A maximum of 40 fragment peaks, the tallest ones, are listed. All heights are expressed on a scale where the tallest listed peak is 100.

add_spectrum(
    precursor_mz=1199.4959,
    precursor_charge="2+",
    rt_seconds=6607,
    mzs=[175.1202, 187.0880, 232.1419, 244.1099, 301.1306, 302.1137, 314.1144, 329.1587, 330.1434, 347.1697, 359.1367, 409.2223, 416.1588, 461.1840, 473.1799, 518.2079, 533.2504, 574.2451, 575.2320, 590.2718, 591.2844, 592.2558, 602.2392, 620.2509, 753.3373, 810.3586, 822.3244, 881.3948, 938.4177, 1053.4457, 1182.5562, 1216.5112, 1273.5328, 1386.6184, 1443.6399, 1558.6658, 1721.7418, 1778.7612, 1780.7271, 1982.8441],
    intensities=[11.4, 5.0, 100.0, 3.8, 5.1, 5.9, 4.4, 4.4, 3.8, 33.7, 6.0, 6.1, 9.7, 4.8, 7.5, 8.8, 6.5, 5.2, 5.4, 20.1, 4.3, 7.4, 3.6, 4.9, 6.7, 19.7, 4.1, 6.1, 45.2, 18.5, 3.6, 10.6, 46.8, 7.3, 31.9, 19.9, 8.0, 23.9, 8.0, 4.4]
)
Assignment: GGWDGFGYDGLGYDGAGYGWN[Deamidated]GR [confident]
PTMs: deamidation on N21 | Theoretical neutral mass: 2396.9723 Da | Mass error: +2.1 ppm | Explained intensity: 90% | Source protein: Chorion protein ERB.1 (P13532) | Measured neutral mass: 2396.977 Da
Annotation: y1 (175.12), y2 (232.14), y3 (347.17), y4 (533.25), y5 (590.27), y6 (753.34), y7 (810.36), y8 (881.39), y9 (938.42), y10 (1053.45), y11 (1216.51), y12 (1273.53), y13 (1386.62), y14 (1443.64), y15 (1558.67), y16 (1721.74), y17 (1778.76), y19 (1982.84), b3 (301.13), b4 (416.16), b5 (473.18), b6 (620.25), y3-18 (329.16), y3-17 (330.14), b6-18 (602.24), b8-18 (822.32), a6 (592.26), GW internal (244.11), WD internal (302.11), GWD internal (359.14)

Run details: Origin (species): Bombyx mori. Sample conditions: material: whole animal; time: egg, freshly laid (white); stage: egg. Digestion protease: trypsin. Instrument = Orbitrap Exploris 480; fragmentation = HCD.